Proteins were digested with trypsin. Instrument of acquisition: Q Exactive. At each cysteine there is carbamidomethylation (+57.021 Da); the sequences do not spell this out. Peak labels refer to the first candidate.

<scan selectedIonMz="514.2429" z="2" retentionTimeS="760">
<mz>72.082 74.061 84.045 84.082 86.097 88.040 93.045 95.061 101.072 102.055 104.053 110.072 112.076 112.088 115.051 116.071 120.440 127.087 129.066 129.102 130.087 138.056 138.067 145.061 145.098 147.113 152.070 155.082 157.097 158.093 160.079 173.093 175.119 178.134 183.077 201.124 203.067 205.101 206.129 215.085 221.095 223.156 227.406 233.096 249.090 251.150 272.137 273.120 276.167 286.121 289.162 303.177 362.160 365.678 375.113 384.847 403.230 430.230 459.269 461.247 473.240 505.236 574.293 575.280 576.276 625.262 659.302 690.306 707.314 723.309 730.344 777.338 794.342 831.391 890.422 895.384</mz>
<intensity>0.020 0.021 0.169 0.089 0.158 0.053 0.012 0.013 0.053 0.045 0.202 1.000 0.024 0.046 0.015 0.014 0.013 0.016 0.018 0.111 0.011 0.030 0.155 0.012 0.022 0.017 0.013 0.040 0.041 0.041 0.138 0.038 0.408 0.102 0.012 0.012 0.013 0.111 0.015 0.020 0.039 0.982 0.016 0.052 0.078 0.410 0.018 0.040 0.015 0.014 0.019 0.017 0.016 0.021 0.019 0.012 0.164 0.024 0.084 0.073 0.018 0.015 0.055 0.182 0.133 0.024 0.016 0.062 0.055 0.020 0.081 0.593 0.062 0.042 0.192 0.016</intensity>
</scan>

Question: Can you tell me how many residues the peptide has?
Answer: Its length is 9 residues.

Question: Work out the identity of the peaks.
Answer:
m/z 86.097: imm(L/I)
m/z 88.040: imm(D)
m/z 110.072: imm(H)
m/z 112.088: imm(R-NH3)
m/z 158.093: y_1-NH3
m/z 175.119: y_1
m/z 201.124: internal IS
m/z 203.067: internal SD
m/z 223.156: a_2
m/z 251.150: b_2
m/z 272.137: y_2-H2O
m/z 273.120: y_2-NH3
m/z 375.113: internal SDGD
m/z 403.230: y_3
m/z 505.236: p-H2O 2+
m/z 575.280: y_5
m/z 625.262: b_6
m/z 690.306: y_6
m/z 777.338: y_7
m/z 890.422: y_8

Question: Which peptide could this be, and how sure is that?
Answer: HISDGDIDR (99%)

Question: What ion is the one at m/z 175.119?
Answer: m/z 175.119 is due to y_1, that is, the last residue (R), charge 1+.

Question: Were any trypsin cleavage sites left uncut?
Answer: It has none.

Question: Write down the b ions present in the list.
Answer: b2 and b6.

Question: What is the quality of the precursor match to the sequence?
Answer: The error is -1.7 ppm, given a calculated m/z of 514.2438.